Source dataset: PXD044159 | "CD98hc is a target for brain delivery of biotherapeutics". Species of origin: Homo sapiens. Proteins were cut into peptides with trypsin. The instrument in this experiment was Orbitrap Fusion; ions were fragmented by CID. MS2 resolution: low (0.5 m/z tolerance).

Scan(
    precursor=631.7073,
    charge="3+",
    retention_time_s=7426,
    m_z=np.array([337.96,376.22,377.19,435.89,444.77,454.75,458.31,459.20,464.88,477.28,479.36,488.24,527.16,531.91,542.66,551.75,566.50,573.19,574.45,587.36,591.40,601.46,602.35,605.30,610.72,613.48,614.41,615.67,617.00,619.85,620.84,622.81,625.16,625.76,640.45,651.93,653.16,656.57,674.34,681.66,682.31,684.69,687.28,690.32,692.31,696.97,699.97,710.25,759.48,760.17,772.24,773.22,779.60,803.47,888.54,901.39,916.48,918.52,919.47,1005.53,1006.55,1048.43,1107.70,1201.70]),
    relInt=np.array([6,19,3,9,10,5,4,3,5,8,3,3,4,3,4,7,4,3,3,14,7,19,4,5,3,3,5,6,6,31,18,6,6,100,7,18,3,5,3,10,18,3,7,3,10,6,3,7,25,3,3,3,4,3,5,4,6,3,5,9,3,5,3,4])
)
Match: (+229.16)-IAIIYDSPVTNTK(+229.16) (0.99)
Formula: C81[13C]8H147N17[15N]2O25; Mass error: -1.3 ppm; Backbone bonds with an ion: 9 of 12; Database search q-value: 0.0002; Organism: Homo sapiens; Neutral mass: 1892.100 Da; Residues the ladder does not order: I1-I4
Annotation:
376.22  y1 +K(+229.16)
477.28  y2 +T
591.40  y3 +N
692.31  y4 +T
888.54  y6 +PV
444.77  y6^2
488.24  y7^2 +S
640.45  b4
803.47  b5 +Y
918.52  b6 +D
1005.53  b7 +S
551.75  b8^2 +P
1201.70  b9 +V
601.46  b9^2
651.93  b10^2 +T
759.48  b12^2 +NT
674.34  y4-H2O
435.89  y6-H2O^2
625.76  precursor-H2O^3
377.19  y1+i
1006.55  b7+i